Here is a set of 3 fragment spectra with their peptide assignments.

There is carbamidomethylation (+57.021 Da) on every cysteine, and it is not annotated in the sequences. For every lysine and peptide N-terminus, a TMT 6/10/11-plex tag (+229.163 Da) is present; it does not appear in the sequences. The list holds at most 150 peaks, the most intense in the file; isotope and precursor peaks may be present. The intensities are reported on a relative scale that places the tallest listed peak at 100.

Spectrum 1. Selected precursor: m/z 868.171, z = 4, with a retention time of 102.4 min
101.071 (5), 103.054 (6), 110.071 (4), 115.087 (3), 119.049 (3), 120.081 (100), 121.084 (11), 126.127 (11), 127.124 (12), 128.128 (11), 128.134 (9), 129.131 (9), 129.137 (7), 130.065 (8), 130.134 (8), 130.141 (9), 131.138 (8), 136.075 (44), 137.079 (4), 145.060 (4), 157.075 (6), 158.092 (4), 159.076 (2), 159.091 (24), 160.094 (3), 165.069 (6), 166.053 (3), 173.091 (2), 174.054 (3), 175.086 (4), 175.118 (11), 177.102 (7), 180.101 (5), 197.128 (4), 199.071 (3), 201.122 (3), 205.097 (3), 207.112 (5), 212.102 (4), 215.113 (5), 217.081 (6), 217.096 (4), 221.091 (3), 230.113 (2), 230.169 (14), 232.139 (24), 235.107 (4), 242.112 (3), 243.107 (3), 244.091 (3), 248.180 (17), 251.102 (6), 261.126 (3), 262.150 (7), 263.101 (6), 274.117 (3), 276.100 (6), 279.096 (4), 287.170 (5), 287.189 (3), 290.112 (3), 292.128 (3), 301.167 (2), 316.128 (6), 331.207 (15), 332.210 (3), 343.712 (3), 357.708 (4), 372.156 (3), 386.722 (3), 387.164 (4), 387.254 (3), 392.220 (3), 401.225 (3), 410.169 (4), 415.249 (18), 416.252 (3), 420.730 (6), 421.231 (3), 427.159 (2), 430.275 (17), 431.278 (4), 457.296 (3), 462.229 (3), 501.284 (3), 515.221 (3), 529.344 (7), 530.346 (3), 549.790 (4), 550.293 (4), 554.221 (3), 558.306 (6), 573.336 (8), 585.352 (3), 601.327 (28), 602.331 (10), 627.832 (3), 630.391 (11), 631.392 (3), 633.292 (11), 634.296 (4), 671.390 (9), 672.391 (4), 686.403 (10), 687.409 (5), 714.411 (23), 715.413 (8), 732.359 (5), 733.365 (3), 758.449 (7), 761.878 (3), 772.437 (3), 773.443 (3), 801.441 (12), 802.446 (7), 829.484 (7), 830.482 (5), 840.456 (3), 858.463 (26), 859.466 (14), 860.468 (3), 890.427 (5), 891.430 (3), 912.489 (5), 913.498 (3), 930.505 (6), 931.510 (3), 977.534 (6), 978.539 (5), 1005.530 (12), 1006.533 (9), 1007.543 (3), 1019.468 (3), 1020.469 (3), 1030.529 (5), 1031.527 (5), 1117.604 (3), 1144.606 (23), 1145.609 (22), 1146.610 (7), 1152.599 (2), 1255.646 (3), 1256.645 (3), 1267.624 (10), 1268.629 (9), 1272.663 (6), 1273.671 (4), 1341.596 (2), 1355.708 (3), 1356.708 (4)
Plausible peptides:
* GQWLSGFFDYGSFSEIM[Oxidation]QPW[Dioxidation]AQTVVVGR, 90%
Marked peaks:
175.12,y1
232.14,y2
331.21,y3
430.28,y4
529.34,y5
630.39,y6
758.45,y7
829.48,y8
1144.61,y10
1272.66,y11
287.19,b1
415.25,b2
601.33,b3
714.41,b4
801.44,b5
858.46,b6
1005.53,b7
1152.60,b8
1267.62,b9
158.09,y1-NH3
215.11,y2-NH3
1030.53,y9-NH3
1255.65,y11-NH3
627.83,y11-H2O 2+
1355.71,y12-CH4SO
840.46,b6-H2O
387.25,a2
573.34,a3
773.44,a5
977.53,a7
145.06,int. SG
177.10,int. GF-CO
199.07,int. SE-H2O
201.12,int. LS
205.10,int. GF
207.11,int. SF-CO
212.10,int. QT-H2O
217.08,int. SE
217.10,int. SF-H2O
221.09,int. YG
230.11,int. QT
235.11,int. SF
251.10,int. DY-CO
261.13,int. IM[Oxidation]
263.10,int. FD
274.12,int. SGF-H2O
276.10,int. M[Oxidation]Q
279.10,int. DY
290.11,int. W[Dioxidation]A
292.13,int. SGF
316.13,int. PW[Dioxidation]
387.16,int. PW[Dioxidation]A
410.17,int. FFD
515.22,int. QPW[Dioxidation]A
101.07,imm(Q)
120.08,imm(F)
136.08,imm(Y)
159.09,imm(W)
230.17,tag ion
126.13,tag reporter
127.12,tag reporter
128.13,tag reporter
128.13,tag reporter
129.13,tag reporter
129.14,tag reporter
130.13,tag reporter
130.14,tag reporter
131.14,tag reporter
121.08,imm(F) isotope
137.08,imm(Y) isotope
160.09,imm(W) isotope
332.21,y3 isotope
416.25,b2 isotope
431.28,y4 isotope
530.35,y5 isotope
602.33,b3 isotope
631.39,y6 isotope
715.41,b4 isotope
802.45,b5 isotope
830.48,y8 isotope
859.47,b6 isotope
860.47,b6 2nd isotope
978.54,a7 isotope
1006.53,b7 isotope
1007.54,b7 2nd isotope
1031.53,y9-NH3 isotope
1145.61,y10 isotope
1146.61,y10 2nd isotope
1256.65,y11-NH3 isotope
1268.63,b9 isotope
1273.67,y11 isotope
1356.71,y12-CH4SO isotope

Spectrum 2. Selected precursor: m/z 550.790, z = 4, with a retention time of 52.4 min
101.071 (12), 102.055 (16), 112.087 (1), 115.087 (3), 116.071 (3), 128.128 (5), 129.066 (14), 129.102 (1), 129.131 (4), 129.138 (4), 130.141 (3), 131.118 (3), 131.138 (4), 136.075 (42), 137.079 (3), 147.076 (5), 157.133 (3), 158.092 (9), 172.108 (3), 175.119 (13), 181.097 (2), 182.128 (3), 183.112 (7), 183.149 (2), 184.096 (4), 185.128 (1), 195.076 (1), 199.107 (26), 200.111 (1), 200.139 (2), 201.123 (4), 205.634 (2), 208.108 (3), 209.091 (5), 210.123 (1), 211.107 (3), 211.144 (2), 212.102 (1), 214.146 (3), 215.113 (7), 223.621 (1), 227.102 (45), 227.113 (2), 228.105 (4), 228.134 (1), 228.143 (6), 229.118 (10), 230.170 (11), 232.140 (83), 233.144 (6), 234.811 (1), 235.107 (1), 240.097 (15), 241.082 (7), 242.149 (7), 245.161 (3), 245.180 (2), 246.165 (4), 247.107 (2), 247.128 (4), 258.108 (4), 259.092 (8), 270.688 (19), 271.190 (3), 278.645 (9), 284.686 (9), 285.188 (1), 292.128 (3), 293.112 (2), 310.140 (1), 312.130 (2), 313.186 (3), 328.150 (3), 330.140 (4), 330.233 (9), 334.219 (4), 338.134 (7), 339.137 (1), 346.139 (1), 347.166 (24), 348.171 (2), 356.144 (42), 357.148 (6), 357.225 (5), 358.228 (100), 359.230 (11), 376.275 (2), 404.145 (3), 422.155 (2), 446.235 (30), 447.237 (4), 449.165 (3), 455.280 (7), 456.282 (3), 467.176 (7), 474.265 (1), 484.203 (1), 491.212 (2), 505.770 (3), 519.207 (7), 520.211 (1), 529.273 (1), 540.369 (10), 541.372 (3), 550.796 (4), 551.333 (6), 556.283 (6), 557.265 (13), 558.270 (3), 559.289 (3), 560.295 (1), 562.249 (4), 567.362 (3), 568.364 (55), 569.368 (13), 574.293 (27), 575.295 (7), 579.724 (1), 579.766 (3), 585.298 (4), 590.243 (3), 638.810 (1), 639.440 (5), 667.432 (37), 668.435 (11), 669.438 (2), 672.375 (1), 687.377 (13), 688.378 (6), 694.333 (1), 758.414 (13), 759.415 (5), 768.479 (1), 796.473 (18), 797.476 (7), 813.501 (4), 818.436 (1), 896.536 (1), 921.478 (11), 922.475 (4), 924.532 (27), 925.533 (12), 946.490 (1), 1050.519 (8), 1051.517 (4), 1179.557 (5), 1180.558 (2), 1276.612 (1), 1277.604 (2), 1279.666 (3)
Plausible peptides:
* QPLVEQPEEYALQVN[Deamidated]GR, 99%
Marked peaks:
175.12,y1
232.14,y2
347.17,y3
446.24,y4
223.62,y4 2+
574.29,y5
687.38,y6
758.41,y7
921.48,y8
1050.52,y9
1179.56,y10
1276.61,y11
638.81,y11 2+
358.23,b1
455.28,b2
568.36,b3
667.43,b4
796.47,b5
924.53,b6
1279.67,b9
158.09,y1-NH3
215.11,y2-NH3
330.14,y3-NH3
557.27,y5-NH3
330.23,a1
540.37,a3
639.44,a4
768.48,a5
896.54,a6
157.13,int. AL-CO
183.15,int. PL-CO
185.13,int. AL
199.11,int. PE-CO
200.14,int. QV-CO
201.12,int. VE-CO
209.09,int. PE-H2O
211.11,int. VE-H2O
211.14,int. PL
227.10,int. PE
228.13,int. QV
229.12,int. VE
235.11,int. YA
240.10,int. EQ-H2O
241.08,int. EE-H2O
242.15,int. LQ
258.11,int. EQ
259.09,int. EE
293.11,int. EY
313.19,int. ALQ
338.13,int. PEE-H2O
356.14,int. PEE
404.15,int. EEY-H2O
422.16,int. EEY
484.20,int. EQPE
519.21,int. PEEY
590.24,int. PEEYA
101.07,imm(Q)
102.06,imm(E)
112.09,imm(R-NH3)
136.08,imm(Y)
230.17,tag ion
128.13,tag reporter
129.13,tag reporter
129.14,tag reporter
130.14,tag reporter
131.14,tag reporter
137.08,imm(Y) isotope
200.11,int. PE-CO isotope
228.11,int. PE isotope
233.14,y2 isotope
339.14,int. PEE-H2O isotope
348.17,y3 isotope
357.15,int. PEE isotope
359.23,b1 isotope
447.24,y4 isotope
456.28,b2 isotope
520.21,int. PEEY isotope
541.37,a3 isotope
558.27,y5-NH3 isotope
569.37,b3 isotope
575.30,y5 isotope
668.44,b4 isotope
669.44,b4 2nd isotope
688.38,y6 isotope
759.42,y7 isotope
797.48,b5 isotope
922.48,y8 isotope
925.53,b6 isotope
1051.52,y9 isotope
1180.56,y10 isotope

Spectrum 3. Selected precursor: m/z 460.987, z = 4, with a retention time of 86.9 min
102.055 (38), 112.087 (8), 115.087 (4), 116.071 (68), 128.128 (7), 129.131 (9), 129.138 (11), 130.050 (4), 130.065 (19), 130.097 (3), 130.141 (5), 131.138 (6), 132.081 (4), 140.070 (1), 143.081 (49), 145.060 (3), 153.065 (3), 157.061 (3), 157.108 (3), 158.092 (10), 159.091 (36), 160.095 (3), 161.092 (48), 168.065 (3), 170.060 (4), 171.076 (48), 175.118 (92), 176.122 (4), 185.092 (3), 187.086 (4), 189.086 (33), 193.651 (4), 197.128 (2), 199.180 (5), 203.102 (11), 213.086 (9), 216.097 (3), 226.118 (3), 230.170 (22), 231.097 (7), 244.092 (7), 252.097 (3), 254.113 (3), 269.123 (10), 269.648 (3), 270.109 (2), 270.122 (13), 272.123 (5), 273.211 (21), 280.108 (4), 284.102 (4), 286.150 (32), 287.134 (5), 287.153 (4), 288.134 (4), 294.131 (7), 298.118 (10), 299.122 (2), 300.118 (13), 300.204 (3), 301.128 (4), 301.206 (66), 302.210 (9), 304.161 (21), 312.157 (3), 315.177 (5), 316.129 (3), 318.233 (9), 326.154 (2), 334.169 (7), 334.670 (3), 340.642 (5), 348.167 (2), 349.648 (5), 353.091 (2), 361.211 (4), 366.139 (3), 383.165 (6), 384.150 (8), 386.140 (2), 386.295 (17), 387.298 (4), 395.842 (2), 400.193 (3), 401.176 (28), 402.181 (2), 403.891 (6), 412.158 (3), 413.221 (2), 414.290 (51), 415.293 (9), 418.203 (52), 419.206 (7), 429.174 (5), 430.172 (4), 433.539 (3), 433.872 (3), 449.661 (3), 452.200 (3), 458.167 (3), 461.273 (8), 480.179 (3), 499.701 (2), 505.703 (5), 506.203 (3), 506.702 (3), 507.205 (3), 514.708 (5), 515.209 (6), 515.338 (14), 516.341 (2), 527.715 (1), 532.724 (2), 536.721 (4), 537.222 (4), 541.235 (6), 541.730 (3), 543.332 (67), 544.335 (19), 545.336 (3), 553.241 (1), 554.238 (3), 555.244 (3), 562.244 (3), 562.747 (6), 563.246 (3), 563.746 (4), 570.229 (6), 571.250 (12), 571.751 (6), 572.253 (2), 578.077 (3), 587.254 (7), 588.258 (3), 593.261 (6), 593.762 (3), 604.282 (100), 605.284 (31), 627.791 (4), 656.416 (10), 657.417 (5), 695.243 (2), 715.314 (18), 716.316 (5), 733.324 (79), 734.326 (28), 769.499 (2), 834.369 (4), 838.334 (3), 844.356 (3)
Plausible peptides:
* AIEILISTEWNER with a calcium ion in place of two protons (+37.947 Da) (unlocalised), 90%
Marked peaks:
175.12,y1
304.16,y2
418.20,y3
604.28,y4
386.14,y5 2+
480.18,y7 2+
536.72,y8 2+
593.26,y9 2+
301.21,b1
414.29,b2
543.33,b3
656.42,b4
769.50,b5
157.11,y1-H2O
158.09,y1-NH3
286.15,y2-H2O
287.13,y2-NH3
400.19,y3-H2O
401.18,y3-NH3
587.25,y4-NH3
294.13,y4-NH3 2+
527.72,y8-H2O 2+
273.21,a1
386.30,a2
515.34,a3
161.09,int. ST-CO
171.08,int. ST-H2O
189.09,int. ST
216.10,int. NE-CO
244.09,int. NE
301.13,int. WN
412.16,int. WNE-H2O
430.17,int. WNE
102.06,imm(E)
112.09,imm(R-NH3)
159.09,imm(W)
230.17,tag ion
128.13,tag reporter
129.13,tag reporter
129.14,tag reporter
130.14,tag reporter
131.14,tag reporter
160.10,imm(W) isotope
176.12,y1 isotope
287.15,y2-H2O isotope
302.21,b1 isotope
387.30,a2 isotope
402.18,y3-NH3 isotope
415.29,b2 isotope
419.21,y3 isotope
516.34,a3 isotope
537.22,y8 2+ isotope
544.34,b3 isotope
545.34,b3 2nd isotope
588.26,y4-NH3 isotope
593.76,y9 2+ isotope
605.28,y4 isotope
657.42,b4 isotope

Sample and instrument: Material from Mus musculus was analysed. Streptavidin pull-down of p110δ-AviTag or control from lysates; in-gel trypsin digestion; TMT10plex labelling; high-pH reversed-phase fractionation; nLC-MS/MS on Q Exactive Plus with HCD. Conditions of this sample: material: CD4+ T cell blasts; extract: streptavidin affinity purification; mixed: p110δ-AviTag vs control pull-down, unstimulated vs TCR-stimulated. Protein cleavage by trypsin. Tandem mass spectra were obtained on Q Exactive Plus by means of HCD fragmentation.